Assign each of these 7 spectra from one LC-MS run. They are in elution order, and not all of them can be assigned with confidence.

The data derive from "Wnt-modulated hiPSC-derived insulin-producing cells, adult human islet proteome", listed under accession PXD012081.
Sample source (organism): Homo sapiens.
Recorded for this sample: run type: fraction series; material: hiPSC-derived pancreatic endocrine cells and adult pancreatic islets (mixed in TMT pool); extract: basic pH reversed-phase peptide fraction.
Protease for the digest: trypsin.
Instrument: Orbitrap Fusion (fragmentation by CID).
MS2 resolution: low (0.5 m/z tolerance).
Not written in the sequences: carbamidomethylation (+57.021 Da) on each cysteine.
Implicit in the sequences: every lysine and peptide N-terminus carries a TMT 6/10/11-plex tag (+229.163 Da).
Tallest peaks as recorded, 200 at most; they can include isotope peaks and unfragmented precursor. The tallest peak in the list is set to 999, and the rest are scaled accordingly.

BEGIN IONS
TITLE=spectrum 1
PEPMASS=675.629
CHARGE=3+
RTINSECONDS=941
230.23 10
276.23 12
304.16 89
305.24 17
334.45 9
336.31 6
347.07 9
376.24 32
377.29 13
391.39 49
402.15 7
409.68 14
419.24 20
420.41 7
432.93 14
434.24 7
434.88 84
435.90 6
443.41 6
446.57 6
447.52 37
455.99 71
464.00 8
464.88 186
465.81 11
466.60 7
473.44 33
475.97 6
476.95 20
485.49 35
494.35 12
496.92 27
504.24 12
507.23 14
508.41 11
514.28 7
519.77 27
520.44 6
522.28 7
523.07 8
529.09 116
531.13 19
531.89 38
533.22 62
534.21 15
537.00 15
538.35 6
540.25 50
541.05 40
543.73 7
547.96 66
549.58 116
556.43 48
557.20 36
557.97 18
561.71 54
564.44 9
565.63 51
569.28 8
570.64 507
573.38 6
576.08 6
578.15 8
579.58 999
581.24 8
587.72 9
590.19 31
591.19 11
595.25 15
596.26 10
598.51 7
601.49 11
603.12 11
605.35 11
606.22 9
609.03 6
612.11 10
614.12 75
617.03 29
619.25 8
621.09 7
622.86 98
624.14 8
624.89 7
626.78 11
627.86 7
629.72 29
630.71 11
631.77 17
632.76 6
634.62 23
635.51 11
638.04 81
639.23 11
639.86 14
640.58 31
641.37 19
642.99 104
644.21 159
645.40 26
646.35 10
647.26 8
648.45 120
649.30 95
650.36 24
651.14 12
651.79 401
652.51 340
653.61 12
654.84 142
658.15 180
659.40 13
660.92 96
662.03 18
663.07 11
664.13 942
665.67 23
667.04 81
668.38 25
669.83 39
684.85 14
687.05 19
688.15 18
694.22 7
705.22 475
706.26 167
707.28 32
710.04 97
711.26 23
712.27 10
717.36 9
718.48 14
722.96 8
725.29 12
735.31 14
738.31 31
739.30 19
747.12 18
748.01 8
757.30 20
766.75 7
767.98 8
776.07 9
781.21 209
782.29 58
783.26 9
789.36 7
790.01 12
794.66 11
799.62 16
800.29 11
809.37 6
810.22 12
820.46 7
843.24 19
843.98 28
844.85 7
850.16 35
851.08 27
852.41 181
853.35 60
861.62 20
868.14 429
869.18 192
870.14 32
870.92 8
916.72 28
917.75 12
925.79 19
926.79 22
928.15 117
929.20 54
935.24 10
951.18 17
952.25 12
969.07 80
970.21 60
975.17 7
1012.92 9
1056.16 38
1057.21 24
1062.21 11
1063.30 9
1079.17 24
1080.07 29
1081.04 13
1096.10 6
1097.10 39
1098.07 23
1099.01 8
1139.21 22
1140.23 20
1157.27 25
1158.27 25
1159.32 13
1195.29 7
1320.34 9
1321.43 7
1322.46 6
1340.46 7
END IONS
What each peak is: [(579.58, "b8++"), (705.22, "y6"), (868.14, "y7"), (651.79, "b9-H2O++"), (781.21, "b5"), (869.18, "y7 M+1"), (852.41, "b13-H2O++"), (658.15, "y11++"), (706.26, "y6 M+1"), (928.15, "b6"), (549.58, "y9++"), (529.09, "b7++"), (622.86, "y10++"), (710.04, "b4"), (660.92, "b9++"), (304.16, "y2"), (434.88, "y7++"), (969.07, "y8"), (533.22, "y4"), (970.21, "y8 M+1"), (782.29, "b5 M+1"), (929.20, "b6 M+1"), (590.19, "y5"), (1157.27, "b8"), (534.21, "y4 M+1"), (591.19, "y5 M+1")]
Best hit: TYTDAM[+15.9949]QTYN[+0.9840]GNDER - 98%
Modified residues: oxidation on M6 and deamidation on N10
Monoisotopic mass: 2023.8632 Da
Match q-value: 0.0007
Stretches of unproven order: T1-D4, N12-D13, E14-R15

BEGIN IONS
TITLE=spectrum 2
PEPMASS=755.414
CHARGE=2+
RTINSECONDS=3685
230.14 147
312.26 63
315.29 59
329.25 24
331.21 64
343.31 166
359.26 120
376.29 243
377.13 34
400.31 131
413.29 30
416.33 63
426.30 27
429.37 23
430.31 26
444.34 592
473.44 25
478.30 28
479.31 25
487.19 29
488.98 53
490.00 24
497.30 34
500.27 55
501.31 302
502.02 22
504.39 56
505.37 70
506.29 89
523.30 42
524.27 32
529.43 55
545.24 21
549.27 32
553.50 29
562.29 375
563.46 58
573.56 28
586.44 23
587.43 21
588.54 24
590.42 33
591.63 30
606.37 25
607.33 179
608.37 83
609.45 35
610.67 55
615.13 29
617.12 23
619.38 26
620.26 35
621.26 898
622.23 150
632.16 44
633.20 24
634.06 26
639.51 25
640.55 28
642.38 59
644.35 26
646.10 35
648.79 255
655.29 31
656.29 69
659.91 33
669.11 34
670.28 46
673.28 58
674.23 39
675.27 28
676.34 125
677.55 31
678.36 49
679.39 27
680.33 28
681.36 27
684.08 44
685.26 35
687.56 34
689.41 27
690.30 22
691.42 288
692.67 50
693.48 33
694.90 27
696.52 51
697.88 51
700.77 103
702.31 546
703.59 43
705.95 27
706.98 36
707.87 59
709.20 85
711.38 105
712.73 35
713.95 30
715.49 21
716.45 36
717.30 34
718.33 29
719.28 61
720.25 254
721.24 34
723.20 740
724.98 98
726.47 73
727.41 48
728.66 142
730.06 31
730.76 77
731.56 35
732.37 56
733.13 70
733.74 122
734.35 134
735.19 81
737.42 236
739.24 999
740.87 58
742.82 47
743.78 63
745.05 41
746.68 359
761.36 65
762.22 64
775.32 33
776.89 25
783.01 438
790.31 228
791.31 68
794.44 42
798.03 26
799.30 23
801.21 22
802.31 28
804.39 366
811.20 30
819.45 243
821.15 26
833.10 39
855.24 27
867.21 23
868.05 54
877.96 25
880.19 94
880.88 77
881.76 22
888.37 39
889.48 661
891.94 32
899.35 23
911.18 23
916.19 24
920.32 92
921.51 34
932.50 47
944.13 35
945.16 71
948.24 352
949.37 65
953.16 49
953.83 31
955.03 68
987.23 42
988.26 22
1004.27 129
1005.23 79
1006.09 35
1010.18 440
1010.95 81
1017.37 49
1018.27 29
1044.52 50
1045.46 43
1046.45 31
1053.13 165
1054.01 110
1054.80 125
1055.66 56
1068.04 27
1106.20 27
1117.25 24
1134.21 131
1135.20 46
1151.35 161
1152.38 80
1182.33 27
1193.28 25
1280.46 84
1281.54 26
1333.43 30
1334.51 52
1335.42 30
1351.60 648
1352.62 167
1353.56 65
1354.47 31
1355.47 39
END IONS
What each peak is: [(621.26, "b3"), (889.48, "y6"), (702.31, "b4-H2O"), (562.29, "y3"), (746.68, "p-H2O++"), (948.24, "b6"), (691.42, "y4"), (720.25, "b4"), (376.29, "y1"), (819.45, "b5"), (790.31, "y5"), (1151.35, "y8"), (622.23, "b3 M+1"), (1004.27, "y7"), (359.26, "b1"), (506.29, "b2"), (1152.38, "y8 M+1"), (1005.23, "y7 M+1"), (505.37, "y2"), (791.31, "y5 M+1"), (949.37, "b6 M+1"), (331.21, "a1"), (563.46, "y3 M+1"), (377.13, "y1 M+1"), (721.24, "b4 M+1")]
Best hit: EFDVVEGEK - 99%
Modified residues: only the fixed ones
Monoisotopic mass: 1508.8128 Da
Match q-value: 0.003
Stretches of unproven order: none

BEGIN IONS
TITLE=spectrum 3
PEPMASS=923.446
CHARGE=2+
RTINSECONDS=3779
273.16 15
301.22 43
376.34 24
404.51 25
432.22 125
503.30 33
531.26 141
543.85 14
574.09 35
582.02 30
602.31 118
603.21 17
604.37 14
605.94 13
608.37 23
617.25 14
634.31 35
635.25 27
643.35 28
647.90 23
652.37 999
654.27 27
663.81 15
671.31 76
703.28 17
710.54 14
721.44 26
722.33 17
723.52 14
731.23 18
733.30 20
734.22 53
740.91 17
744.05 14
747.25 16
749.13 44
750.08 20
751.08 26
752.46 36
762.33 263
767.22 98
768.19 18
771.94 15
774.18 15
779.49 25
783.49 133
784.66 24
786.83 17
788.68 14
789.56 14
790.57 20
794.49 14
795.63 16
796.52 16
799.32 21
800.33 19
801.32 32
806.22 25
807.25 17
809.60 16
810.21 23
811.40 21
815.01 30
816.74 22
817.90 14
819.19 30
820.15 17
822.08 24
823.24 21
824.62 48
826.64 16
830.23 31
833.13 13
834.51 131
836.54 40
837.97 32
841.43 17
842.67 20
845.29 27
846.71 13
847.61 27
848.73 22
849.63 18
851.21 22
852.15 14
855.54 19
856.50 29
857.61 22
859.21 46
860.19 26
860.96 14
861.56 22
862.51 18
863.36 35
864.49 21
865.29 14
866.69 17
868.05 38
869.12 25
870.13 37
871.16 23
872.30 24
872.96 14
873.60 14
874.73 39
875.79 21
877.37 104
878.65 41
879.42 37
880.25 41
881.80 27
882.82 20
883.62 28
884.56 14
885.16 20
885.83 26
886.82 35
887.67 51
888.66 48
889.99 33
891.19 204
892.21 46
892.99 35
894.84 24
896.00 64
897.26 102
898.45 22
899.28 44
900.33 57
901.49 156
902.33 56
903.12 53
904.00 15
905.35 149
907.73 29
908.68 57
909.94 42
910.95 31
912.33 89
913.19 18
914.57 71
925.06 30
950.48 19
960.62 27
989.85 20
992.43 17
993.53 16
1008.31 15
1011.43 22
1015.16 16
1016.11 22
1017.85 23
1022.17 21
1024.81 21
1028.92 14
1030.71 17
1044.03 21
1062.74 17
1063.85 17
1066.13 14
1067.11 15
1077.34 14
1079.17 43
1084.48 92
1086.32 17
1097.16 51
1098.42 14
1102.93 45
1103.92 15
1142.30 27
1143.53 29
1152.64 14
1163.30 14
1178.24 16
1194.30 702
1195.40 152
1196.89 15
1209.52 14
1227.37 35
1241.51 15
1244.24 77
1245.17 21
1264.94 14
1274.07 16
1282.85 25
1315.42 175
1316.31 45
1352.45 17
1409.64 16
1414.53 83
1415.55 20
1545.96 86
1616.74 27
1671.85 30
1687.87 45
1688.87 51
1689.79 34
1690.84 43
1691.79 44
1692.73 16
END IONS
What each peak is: [(652.37, "y6"), (1194.30, "b9"), (762.33, "b5"), (1315.42, "y12"), (1195.40, "b9 M+1"), (531.26, "b3"), (432.22, "b2"), (602.31, "b4"), (897.26, "a6"), (767.22, "y7"), (1084.48, "y10"), (1414.53, "y13"), (1316.31, "y12 M+1"), (301.22, "b1"), (634.31, "y6-H2O"), (503.30, "a3"), (1671.85, "b14"), (1415.55, "y13 M+1"), (768.19, "y7 M+1"), (603.21, "b4 M+1")]
Best hit: AMVACYPGN[+0.9840]GTGYVR - 99%
Modified residues: deamidation on N9
Monoisotopic mass: 1844.8752 Da
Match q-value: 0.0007
Stretches of unproven order: Y6-G8, G10-V14

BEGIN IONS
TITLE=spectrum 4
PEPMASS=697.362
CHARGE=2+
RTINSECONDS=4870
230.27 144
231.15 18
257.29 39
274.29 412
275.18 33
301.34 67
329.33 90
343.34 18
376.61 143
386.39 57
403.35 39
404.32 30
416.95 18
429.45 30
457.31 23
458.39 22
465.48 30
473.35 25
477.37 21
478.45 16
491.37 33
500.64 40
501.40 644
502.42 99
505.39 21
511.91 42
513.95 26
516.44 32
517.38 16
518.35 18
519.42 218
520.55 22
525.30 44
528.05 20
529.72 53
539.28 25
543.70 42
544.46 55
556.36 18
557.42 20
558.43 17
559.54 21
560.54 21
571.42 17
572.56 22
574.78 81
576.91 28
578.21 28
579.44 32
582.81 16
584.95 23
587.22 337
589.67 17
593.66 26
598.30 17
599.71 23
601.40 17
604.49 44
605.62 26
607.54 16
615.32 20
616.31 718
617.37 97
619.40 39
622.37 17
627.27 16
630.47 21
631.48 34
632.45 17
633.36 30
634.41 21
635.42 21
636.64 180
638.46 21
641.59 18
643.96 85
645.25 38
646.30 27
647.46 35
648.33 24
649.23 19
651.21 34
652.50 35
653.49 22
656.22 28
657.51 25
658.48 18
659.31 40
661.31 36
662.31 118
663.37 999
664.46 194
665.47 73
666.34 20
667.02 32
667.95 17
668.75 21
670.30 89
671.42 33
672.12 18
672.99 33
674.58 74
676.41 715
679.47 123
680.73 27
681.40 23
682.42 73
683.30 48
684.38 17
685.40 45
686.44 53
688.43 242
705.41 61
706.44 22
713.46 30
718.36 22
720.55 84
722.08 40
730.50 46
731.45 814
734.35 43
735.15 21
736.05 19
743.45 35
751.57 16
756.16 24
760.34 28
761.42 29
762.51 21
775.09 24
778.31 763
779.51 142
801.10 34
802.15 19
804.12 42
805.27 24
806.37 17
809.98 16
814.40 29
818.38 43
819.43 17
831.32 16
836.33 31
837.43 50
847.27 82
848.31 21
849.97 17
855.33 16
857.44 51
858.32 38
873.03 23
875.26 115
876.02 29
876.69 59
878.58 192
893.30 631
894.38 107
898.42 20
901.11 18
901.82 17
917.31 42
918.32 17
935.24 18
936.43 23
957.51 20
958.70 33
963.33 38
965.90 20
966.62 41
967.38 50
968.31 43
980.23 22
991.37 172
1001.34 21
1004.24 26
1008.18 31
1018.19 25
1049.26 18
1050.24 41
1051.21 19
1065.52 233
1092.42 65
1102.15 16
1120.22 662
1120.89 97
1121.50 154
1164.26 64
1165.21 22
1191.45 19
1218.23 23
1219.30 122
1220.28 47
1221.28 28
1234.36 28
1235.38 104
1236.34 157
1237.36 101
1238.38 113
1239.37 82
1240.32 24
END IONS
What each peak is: [(663.37, "y5"), (731.45, "b5"), (778.31, "y6"), (616.31, "b4"), (501.40, "b3"), (893.30, "y7"), (274.29, "y2"), (688.43, "p-H2O++"), (1065.52, "y9"), (664.46, "y5 M+1"), (878.58, "b6"), (991.37, "b7 or y8-NH3"), (894.38, "y7 M+1"), (502.42, "b3 M+1"), (617.37, "b4 M+1"), (329.33, "b1"), (403.35, "y3"), (516.44, "y4"), (473.35, "a3")]
Best hit: VGDN[+0.9840]DFLEVR - 99%
Modified residues: deamidation on N4
Monoisotopic mass: 1392.7088 Da
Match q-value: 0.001
Stretches of unproven order: G2-D3, V9-R10

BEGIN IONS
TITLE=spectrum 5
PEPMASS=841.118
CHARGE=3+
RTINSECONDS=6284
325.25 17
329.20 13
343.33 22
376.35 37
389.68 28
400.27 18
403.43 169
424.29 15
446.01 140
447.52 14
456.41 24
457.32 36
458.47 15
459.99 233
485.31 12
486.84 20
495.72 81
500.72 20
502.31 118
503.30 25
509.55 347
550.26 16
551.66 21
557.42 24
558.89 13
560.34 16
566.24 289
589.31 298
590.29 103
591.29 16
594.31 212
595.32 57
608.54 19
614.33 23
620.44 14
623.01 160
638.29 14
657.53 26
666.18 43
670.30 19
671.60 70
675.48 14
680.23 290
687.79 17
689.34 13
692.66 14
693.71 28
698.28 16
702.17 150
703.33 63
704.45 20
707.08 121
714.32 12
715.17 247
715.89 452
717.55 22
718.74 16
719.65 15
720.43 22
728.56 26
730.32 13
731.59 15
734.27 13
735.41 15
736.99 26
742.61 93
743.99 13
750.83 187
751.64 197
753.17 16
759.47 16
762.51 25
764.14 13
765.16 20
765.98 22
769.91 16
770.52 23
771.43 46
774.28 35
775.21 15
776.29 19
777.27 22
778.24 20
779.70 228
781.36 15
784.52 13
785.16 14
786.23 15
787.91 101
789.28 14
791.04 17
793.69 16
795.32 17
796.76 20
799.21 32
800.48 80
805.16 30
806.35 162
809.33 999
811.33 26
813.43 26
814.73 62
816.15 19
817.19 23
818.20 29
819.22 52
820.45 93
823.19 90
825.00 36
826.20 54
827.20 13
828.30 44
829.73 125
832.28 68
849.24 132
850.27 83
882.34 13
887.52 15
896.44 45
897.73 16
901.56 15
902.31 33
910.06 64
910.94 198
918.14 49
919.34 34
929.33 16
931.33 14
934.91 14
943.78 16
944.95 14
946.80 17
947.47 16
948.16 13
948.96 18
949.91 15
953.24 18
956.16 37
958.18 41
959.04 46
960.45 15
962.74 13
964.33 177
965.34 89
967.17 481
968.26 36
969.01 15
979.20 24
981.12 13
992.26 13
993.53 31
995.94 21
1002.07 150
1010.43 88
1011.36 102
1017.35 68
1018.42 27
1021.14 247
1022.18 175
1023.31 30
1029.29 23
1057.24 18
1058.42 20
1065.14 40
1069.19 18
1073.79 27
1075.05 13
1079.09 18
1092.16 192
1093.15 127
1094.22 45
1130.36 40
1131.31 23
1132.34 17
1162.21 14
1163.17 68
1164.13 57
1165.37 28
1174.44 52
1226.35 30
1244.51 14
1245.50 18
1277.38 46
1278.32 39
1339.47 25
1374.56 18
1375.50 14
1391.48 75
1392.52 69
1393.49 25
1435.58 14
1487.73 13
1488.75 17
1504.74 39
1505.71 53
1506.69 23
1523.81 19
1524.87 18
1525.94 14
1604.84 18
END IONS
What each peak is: [(967.17, "b17++"), (715.89, "b12++"), (509.55, "b8++"), (589.31, "y5"), (680.23, "b11++"), (566.24, "a4 or b9++"), (1021.14, "y9"), (459.99, "b7++"), (779.70, "b14++"), (594.31, "b4"), (910.94, "b16++"), (1092.16, "y10"), (750.83, "b13++"), (964.33, "y8"), (1022.18, "y9 M+1"), (403.43, "b6++"), (623.01, "b10++"), (702.17, "y6"), (849.24, "y7"), (1093.15, "y10 M+1"), (502.31, "y4 or y9-H2O++"), (590.29, "y5 M+1"), (965.34, "y8 M+1"), (1010.43, "b18++"), (850.27, "y7 M+1"), (1391.48, "y13"), (1392.52, "y13 M+1"), (1017.35, "b8"), (703.33, "y6 M+1"), (595.32, "b4 M+1"), (1277.38, "y12"), (1278.32, "y12 M+1"), (805.16, "b6"), (1018.42, "b8 M+1")]
Best hit: VAGHPNIVINNAAGN[+0.9840]FISPTER - 80%

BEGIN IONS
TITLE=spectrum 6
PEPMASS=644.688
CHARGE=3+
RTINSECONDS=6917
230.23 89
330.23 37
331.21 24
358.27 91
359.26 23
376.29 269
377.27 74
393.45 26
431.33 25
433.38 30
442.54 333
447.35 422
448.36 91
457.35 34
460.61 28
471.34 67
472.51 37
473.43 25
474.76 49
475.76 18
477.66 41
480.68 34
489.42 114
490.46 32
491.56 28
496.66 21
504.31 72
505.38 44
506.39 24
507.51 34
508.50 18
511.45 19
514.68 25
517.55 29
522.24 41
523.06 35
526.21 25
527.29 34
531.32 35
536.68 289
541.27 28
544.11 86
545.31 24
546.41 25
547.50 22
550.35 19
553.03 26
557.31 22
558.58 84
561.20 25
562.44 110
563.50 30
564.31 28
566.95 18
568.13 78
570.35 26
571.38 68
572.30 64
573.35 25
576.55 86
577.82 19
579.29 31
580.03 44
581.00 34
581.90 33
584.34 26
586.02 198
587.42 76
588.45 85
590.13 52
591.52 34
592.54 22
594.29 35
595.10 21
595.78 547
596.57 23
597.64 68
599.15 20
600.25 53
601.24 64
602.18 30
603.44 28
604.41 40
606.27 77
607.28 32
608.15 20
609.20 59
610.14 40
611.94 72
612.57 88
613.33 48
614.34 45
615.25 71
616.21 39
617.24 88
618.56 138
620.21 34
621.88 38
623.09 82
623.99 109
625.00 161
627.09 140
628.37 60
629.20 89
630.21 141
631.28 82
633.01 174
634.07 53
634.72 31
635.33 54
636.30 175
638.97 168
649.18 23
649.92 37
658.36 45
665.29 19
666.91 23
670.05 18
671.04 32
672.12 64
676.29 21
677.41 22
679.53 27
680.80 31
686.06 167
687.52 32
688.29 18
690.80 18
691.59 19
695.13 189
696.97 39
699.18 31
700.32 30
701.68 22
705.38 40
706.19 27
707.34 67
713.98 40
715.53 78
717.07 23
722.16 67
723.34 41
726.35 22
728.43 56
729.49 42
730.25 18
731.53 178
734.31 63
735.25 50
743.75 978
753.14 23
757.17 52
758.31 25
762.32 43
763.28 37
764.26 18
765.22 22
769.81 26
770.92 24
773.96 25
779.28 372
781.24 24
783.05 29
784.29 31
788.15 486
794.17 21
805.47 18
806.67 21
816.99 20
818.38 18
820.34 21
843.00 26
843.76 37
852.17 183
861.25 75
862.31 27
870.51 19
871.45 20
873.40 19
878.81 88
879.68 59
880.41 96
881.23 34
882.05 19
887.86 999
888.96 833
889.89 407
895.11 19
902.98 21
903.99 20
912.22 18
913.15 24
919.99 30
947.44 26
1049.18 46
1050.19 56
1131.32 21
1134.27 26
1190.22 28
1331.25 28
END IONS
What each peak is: [(743.75, "b11++"), (788.15, "y12++"), (447.35, "y2"), (779.28, "b12++"), (536.68, "b7++"), (376.29, "y1"), (586.02, "b8++"), (731.53, "y11++"), (638.97, "p-H2O+++"), (686.06, "b10++"), (562.44, "y3"), (623.99, "y9++"), (448.36, "y2 M+1"), (358.27, "b1"), (588.45, "y8++"), (558.58, "b3"), (377.27, "y1 M+1"), (471.34, "b2"), (563.50, "y3 M+1")]
Best hit: QISQAYEVLSDAK + a sodium ion in place of a proton (+21.982 Da) (site open) - 90%

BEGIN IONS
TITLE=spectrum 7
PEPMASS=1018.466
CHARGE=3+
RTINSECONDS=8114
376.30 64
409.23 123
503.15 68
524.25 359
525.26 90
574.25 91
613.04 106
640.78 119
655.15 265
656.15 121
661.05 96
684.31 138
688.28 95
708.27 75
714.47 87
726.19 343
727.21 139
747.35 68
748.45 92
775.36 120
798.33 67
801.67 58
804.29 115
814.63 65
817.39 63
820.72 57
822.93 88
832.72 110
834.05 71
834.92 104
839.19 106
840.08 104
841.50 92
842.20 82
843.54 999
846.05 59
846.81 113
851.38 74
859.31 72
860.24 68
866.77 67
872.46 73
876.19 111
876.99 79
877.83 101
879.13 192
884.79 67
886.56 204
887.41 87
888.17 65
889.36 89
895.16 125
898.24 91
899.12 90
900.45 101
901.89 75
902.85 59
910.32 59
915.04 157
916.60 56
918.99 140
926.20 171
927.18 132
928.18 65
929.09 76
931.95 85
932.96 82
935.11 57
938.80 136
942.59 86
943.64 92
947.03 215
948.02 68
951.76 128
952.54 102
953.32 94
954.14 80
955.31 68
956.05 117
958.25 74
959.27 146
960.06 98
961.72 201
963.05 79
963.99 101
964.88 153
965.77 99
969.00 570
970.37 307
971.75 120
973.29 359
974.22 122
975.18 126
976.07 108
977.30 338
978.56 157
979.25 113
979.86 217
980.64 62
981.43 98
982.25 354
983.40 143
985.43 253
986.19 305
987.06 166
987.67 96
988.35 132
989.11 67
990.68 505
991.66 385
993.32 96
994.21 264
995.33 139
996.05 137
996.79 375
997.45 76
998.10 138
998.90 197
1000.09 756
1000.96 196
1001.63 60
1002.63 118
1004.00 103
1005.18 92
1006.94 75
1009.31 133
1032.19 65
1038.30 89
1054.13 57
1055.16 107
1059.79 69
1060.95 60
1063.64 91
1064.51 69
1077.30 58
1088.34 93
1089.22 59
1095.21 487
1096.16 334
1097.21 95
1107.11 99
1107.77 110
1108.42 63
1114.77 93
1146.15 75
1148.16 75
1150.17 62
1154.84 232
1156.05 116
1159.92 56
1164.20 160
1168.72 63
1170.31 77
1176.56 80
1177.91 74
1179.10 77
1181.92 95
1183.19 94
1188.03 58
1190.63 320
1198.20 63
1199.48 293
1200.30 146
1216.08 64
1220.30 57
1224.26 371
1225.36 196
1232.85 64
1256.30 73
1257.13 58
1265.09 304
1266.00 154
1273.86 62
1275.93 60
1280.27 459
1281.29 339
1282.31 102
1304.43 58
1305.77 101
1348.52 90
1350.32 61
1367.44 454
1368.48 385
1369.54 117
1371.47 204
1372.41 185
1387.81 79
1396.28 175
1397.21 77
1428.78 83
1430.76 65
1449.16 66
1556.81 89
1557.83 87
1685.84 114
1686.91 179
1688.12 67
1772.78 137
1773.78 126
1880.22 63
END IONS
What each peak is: [(843.54, "b13++"), (1000.09, "b16++"), (990.68, "b16-H2O++"), (1095.21, "b8"), (1280.27, "y11"), (1367.44, "y12"), (1224.26, "b9"), (524.25, "y4"), (982.25, "b7"), (726.19, "y6"), (1281.29, "y11 M+1"), (1096.16, "b8 M+1"), (1190.63, "b20-H2O++"), (1265.09, "b21++"), (1199.48, "b20++"), (655.15, "y5"), (1371.47, "b10"), (1225.36, "b9 M+1"), (1372.41, "b10 M+1"), (1396.28, "b23++"), (926.20, "y8"), (1164.20, "b19++"), (915.04, "y16++"), (983.40, "b7 M+1"), (727.21, "y6 M+1"), (684.31, "y12++"), (895.16, "b6"), (409.23, "y3"), (656.15, "y5 M+1"), (979.25, "y17++"), (839.19, "y7"), (661.05, "b4"), (1183.19, "y10"), (841.50, "y15++"), (574.25, "b3"), (525.26, "y4 M+1"), (1077.30, "b8-H2O")]
Best hit: SEQSSM[+15.9949]SIEFGQESPEQSLAMDFSR picked at isotope +1 - 99%
Modified residues: oxidation on M6
Monoisotopic mass: 3051.3640 Da
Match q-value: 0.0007
Stretches of unproven order: S1-Q3, S5-M6, G11-E13, S24-R25